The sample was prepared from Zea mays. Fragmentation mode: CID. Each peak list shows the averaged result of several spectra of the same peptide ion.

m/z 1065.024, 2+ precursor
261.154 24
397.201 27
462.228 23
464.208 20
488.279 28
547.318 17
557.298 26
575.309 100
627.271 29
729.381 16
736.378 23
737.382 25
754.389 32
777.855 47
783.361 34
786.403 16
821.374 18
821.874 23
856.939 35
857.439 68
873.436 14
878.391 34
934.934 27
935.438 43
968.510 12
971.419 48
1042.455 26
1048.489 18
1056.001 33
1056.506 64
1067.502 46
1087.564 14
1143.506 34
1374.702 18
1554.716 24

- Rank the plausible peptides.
  1. LFINSPGGSITAGMGVYDAMK [high]

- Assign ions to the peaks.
  464.208 → y4
627.271 → y5
783.361 → y7
971.419 → y9
1042.455 → y10
1143.506 → y11
1554.716 → y16
777.855 → y16^2
821.374 → y17^2
878.391 → y18^2
934.934 → y19^2
261.154 → b2
488.279 → b4
575.309 → b5
729.381 → b7
786.403 → b8
873.436 → b9
1087.564 → b11
557.298 → b5-18
968.510 → b10-18
547.318 → a5
1056.001 → precursor-18^2
1056.506 → precursor-17^2
462.228 → internal FINS
821.874 → y17^2+i
935.438 → y19^2+i

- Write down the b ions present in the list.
  b2, b4, b5, b7, b8, b9 and b11.

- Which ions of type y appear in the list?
  y4, y5, y7, y9, y10, y11, y16, y17, y18 and y19.

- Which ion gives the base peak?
  m/z 575.309 corresponds to b5, i.e. the first 5 residues (LFINS), charge 1+.

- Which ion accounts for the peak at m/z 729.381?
  m/z 729.381, ion b7, the first 7 residues (LFINSPG), charge 1+.